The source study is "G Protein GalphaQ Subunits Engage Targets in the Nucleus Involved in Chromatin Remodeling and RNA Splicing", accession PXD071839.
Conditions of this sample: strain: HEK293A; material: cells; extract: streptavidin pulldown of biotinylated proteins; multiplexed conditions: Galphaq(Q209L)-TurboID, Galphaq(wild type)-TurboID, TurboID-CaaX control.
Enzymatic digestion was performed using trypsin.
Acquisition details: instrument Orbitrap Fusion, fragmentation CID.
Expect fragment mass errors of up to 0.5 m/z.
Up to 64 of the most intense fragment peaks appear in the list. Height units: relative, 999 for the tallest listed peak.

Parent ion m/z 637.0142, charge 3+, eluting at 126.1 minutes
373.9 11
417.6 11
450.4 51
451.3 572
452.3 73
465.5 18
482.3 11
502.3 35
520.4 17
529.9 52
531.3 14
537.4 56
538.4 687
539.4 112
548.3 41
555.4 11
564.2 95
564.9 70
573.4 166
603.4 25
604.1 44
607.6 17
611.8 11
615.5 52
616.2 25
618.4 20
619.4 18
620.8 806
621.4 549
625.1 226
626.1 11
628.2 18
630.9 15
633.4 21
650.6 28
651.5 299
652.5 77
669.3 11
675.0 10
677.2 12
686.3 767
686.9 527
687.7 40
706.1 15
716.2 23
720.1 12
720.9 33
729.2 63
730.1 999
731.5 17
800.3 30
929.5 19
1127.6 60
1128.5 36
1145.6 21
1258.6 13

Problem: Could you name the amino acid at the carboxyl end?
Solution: K, that is, lysine.

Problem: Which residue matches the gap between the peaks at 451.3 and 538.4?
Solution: Spacing 87.1 -> serine (S), residue mass 87.0.

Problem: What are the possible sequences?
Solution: [TMTpro]-YSNMEESLLSK[TMTpro]
P(correct): 0.99

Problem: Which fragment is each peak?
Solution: 451.3 [y1] | 538.4 [y2] | 651.5 [y3] | 800.3 [b4] | 529.9 [b6^2+] | 1145.6 [b7] | 573.4 [b7^2+] | 686.3 [b9^2+] | 730.1 [b10^2+] | 633.4 [y3-18] | 537.4 [b2-18] | 1127.6 [b7-18] | 564.2 [b7-18^2+] | 720.9 [b10-18^2+] | 620.8 [y8^2+ or b8-18^2+] | 452.3 [y1 iso1] | 539.4 [y2 iso1] | 652.5 [y3 iso1]